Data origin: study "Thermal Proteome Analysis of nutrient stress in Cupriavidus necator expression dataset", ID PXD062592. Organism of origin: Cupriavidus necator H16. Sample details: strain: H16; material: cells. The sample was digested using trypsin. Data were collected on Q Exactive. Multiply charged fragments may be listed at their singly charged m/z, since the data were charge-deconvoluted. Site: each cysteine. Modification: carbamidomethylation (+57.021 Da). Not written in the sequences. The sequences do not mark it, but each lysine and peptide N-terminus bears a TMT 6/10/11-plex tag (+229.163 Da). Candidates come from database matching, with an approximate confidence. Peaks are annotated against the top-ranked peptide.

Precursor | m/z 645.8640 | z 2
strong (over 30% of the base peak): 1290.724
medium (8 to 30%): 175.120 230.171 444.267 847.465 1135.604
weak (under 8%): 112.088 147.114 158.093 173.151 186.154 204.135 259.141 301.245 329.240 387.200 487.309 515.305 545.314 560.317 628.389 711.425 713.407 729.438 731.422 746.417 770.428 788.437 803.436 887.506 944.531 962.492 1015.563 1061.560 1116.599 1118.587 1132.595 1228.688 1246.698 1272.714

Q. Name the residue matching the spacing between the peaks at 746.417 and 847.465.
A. The spacing of 101.048 matches threonine (T), whose residue mass is 101.048.

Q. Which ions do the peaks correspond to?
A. 112.088 [immonium R-NH3] | 158.093 [y1-NH3] | 175.120 [y1] | 230.171 [whole tag] | 259.141 [y2-NH3] | 301.245 [a1] | 329.240 [b1] | 387.200 [y4-NH3] | 444.267 [b2] | 545.314 [b3] | 560.317 [y6] | 713.407 [b5-H2O] | 731.422 [b5] | 746.417 [y8] | 770.428 [b6-H2O] | 788.437 [b6] | 847.465 [y9] | 887.506 [b7] | 944.531 [b8] | 962.492 [y10] | 1015.563 [b9] | 1290.724 [precursor]

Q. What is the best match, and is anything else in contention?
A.
- VDTVSGVGATR (0.99)